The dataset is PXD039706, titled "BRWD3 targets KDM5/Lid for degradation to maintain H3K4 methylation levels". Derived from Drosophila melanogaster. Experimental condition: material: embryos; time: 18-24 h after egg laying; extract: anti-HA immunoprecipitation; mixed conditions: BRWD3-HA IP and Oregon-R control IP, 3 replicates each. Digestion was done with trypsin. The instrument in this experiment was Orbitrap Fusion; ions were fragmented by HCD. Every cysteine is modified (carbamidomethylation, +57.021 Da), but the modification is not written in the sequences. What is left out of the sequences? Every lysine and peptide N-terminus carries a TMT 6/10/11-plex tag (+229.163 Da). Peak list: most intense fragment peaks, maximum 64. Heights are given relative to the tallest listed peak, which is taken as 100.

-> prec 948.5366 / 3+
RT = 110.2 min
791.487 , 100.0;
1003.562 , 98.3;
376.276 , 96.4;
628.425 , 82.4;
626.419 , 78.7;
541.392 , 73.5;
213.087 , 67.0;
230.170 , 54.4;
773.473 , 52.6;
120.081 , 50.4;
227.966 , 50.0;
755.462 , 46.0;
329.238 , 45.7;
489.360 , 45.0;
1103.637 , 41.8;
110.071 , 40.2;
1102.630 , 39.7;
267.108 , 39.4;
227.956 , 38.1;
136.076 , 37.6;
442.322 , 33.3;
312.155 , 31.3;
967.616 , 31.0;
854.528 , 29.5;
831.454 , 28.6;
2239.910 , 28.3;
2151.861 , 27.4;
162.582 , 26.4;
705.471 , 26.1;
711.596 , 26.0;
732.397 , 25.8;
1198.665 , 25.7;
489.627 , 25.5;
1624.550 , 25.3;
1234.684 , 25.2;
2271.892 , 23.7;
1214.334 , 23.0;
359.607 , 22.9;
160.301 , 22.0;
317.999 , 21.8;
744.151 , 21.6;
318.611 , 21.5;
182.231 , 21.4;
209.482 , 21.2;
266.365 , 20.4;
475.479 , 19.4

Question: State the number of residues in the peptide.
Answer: The peptide is 21 residues long.

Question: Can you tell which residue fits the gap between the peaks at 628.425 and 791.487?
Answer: Subtraction gives 163.062, which matches the residue mass of tyrosine (Y) (163.063).

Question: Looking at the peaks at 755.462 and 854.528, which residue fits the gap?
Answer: The spacing of 99.066 matches valine (V), whose residue mass is 99.068.

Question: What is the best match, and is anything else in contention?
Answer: VIVSYPDVMQTVSDLLVEHIK (confidence 0.99)

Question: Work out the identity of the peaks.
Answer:
immonium H 110.071
immonium Y 136.076
PD internal 213.087
intact tag 230.170
EH internal 267.108
PDV internal 312.155
b1 329.238
y1 376.276
b2 442.322
y2 489.360
b3 541.392
y3 626.419
b4 628.425
y4 755.462
b5-H2O 773.473
b5 791.487
y5 854.528
y6 967.616
b7 1003.562
b8 1102.630
b8 M+1 1103.637
b20^2 1234.684

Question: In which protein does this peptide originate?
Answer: Uridine 5'-monophosphate synthase (r-l, Q01637), residues 43 to 63.

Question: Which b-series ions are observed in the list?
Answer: b1, b2, b3, b4, b5, b7, b8 and b20.

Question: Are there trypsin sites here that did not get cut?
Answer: No.

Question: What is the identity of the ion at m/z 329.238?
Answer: It is b1 at m/z 329.238: the first residue (V), charge 1+.